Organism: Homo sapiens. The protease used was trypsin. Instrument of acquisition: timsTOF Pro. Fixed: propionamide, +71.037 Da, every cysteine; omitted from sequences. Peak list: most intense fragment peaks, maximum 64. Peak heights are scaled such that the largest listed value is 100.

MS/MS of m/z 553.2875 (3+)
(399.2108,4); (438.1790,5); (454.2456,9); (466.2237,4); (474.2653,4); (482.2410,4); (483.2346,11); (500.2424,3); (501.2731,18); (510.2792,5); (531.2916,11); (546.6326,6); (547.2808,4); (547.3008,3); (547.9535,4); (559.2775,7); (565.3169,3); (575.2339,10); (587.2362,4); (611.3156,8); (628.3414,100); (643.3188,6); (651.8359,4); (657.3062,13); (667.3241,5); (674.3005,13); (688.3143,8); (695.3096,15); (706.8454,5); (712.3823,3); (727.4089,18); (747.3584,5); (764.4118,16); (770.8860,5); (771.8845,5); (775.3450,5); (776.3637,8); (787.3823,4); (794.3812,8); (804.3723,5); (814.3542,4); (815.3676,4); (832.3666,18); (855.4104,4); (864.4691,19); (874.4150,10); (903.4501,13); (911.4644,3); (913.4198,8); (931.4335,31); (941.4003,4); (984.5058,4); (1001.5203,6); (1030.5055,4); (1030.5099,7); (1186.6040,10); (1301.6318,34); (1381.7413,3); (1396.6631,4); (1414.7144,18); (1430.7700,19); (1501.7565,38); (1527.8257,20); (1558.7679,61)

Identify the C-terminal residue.
K (lysine).

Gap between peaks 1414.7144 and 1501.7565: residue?
A gap of 87.0421 fits serine (S), residue mass 87.0320.

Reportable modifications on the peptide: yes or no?
No, nothing to report.

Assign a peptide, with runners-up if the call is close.
VGSLDNAHHVPGGGNVK (confidence 99%)

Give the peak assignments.
y5: 474.2653
y6: 531.2916
y7: 628.3414
y8: 727.4089
y9: 864.4691
y10: 1001.5203
y10(2+): 501.2731
y12: 1186.6040
y13: 1301.6318
y14: 1414.7144
y15: 1501.7565
y16: 1558.7679
b8: 794.3812
b9: 931.4335
b9(2+): 466.2237
b10: 1030.5055
b15(2+): 706.8454
y7-NH3: 611.3156
y10-NH3: 984.5058
y16-H2O(2+): 770.8860
b8-H2O: 776.3637
b9-H2O: 913.4198
b16-H2O(2+): 747.3584
precursor-H2O(3+): 547.2808

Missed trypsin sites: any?
Count: 0.

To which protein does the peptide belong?
Microtubule-associated protein 2 (MAP2, P11137), residues 1740 to 1756.